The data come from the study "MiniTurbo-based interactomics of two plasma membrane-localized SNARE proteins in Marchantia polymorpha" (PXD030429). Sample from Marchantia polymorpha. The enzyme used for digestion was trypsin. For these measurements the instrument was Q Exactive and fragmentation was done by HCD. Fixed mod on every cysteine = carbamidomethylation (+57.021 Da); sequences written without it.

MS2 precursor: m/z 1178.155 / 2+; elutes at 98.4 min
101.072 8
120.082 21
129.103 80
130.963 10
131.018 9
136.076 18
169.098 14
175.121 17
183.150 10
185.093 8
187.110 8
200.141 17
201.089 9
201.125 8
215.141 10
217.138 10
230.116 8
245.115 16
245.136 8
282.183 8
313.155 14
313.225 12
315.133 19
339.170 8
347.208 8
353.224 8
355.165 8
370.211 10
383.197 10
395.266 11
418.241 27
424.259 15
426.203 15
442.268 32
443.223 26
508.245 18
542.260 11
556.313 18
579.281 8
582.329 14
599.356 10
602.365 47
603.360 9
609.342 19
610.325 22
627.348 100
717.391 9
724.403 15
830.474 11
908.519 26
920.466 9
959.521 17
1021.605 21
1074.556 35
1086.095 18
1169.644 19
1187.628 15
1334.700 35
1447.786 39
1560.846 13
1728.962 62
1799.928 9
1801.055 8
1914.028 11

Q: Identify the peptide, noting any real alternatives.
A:
  LAKENAPAIIFIDEIDAIATAR: high, 99%

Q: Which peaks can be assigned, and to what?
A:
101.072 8 unknown
120.082 21 immonium F
129.103 80 unknown
130.963 10 unknown
131.018 9 unknown
136.076 18 unknown
169.098 14 internal AP
175.121 17 y1
183.150 10 unknown
185.093 8 unknown
187.110 8 unknown
200.141 17 internal AK
201.089 9 unknown
201.125 8 unknown
215.141 10 unknown
217.138 10 unknown
230.116 8 unknown
245.115 16 unknown
245.136 8 unknown
282.183 8 internal PAI
313.155 14 unknown
313.225 12 b3
315.133 19 internal ENA
339.170 8 unknown
347.208 8 y3
353.224 8 unknown
355.165 8 unknown
370.211 10 unknown
383.197 10 unknown
395.266 11 internal PAII
418.241 27 y4
424.259 15 b4-H2O
426.203 15 unknown
442.268 32 b4
443.223 26 unknown
508.245 18 unknown
542.260 11 unknown
556.313 18 b5
579.281 8 unknown
582.329 14 unknown
599.356 10 a6
602.365 47 y6
603.360 9 unknown
609.342 19 b6-H2O
610.325 22 b6-NH3
627.348 100 b6
717.391 9 y7
724.403 15 b7
830.474 11 y8
908.519 26 b9
920.466 9 unknown
959.521 17 y9
1021.605 21 b10
1074.556 35 y10
1086.095 18 y20^2+
1169.644 19 prec-NH3^2+
1187.628 15 y11
1334.700 35 y12
1447.786 39 y13
1560.846 13 unknown
1728.962 62 y16
1799.928 9 unknown
1801.055 8 unknown
1914.028 11 y18

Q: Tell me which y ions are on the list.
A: y1, y3, y4, y6, y7, y8, y9, y10, y11, y12, y13, y16, y18 and y20.

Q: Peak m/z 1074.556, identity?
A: m/z 1074.556 is labelled y10, which refers to the last 10 residues (DEIDAIATAR), charge 1+.

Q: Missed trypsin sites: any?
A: No cut occurred after K3, so the count is 1.